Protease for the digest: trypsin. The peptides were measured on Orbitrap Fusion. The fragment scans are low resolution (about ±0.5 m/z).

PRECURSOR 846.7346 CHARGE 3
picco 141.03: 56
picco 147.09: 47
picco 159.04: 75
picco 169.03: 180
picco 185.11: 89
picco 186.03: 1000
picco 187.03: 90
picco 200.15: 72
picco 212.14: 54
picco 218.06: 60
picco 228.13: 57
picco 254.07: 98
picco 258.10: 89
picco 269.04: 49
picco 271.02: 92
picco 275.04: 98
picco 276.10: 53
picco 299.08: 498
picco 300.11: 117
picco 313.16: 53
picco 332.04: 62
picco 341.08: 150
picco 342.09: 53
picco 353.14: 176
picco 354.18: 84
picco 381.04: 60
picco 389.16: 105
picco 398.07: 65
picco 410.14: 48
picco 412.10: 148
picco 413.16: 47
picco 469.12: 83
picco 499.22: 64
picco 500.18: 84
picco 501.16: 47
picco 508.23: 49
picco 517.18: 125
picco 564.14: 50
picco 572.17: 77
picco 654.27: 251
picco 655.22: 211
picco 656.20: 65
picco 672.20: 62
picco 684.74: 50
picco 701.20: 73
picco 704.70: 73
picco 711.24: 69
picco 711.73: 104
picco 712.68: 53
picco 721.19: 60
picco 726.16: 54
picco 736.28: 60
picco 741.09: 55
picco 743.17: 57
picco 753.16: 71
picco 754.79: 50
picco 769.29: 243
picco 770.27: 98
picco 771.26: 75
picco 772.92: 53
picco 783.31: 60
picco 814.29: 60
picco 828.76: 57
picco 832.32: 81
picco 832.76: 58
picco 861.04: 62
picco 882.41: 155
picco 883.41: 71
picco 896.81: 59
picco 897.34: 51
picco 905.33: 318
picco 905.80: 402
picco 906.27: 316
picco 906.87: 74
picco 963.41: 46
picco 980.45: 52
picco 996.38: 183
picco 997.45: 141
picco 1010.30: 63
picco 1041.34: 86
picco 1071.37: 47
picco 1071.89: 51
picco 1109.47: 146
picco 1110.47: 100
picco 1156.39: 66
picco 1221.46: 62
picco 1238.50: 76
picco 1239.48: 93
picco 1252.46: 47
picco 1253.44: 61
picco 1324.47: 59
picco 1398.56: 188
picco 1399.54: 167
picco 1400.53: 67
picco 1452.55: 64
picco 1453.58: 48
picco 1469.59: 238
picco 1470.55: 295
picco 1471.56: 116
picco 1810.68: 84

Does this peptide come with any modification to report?
Yes. Modification entry: carbamidomethylation on C6 and carbamidomethylation on C12.

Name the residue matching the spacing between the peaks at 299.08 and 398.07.
gap=98.99; residue=valine (V); residue mass=99.07

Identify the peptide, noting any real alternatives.
ANLVGC[+57.0215]NPGWAC[+57.0215]ELNIDHQLEK [0.99]

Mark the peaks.
186.03 -> b(2), 299.08 -> b(3), 905.80 -> y(15) 2+, 654.27 -> y(5), 769.29 -> y(6), 1469.59 -> y(12), 1398.56 -> y(11), 996.38 -> y(8), 169.03 -> b(2)-NH3, 1399.54 -> y(11) M+1, 882.41 -> y(7), 1109.47 -> y(9), 997.45 -> y(8) M+1, 517.18 -> y(4), 389.16 -> y(3), 1110.47 -> y(9) M+1, 770.27 -> y(6) M+1, 271.02 -> a(3), 258.10 -> y(2)-H2O, 1041.34 -> a(10), 500.18 -> y(4)-NH3, 1238.50 -> y(10), 159.04 -> imm W, 711.24 -> b(7)-H2O, 398.07 -> b(4), 1452.55 -> y(12)-NH3, 381.04 -> b(4)-NH3, 1453.58 -> y(12)-NH3 M+1, 147.09 -> y(1)

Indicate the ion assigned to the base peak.
The peak at m/z 186.03 belongs to b(2), i.e. the first 2 residues (AN), charge 1+.